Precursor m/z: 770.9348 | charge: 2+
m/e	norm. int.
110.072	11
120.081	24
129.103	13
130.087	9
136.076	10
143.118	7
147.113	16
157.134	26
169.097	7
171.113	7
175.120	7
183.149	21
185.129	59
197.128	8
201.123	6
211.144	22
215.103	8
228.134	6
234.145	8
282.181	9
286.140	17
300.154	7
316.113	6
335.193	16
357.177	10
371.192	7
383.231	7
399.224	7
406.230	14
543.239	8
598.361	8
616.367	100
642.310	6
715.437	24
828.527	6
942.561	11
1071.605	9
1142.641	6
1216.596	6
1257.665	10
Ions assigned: y1-H2O (129.103); y1-NH3 (130.087); AV-CO internal (143.118); y1 (147.113); a2 (157.134); AV internal (171.113); PL-CO internal (183.149); b2 (185.129); VP internal (197.128); PL internal (211.144); VD internal (215.103); NL internal (228.134); y2 (234.145); PLA internal (282.181); AVD internal (286.140); DAE internal (316.113); y3 (335.193); ENL internal (357.177); PLAT internal (383.231); b4 (399.224); y4 (406.230); y6-H2O (598.361); y6 (616.367); y7 (715.437); y8 (828.527); y9 (942.561); y10 (1071.605); y11 (1142.641); y12 (1257.665)
Putative peptide: IAVDAENLVPLATSK (very high, 99%)
PTMs: none | Molecular formula: C68H117N17O23 | Monoisotopic mass: 1539.8508 Da | Explained intensity: 82% | Bond coverage: 12 of 14 | Organism: Caenorhabditis elegans | Precursor neutral mass: 1539.855 Da

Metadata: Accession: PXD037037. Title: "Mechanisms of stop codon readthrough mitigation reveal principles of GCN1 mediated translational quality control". Species in the dataset: Caenorhabditis elegans and Homo sapiens. Cleaved with trypsin. Precursors were fragmented using HCD; instrument: Q Exactive HF.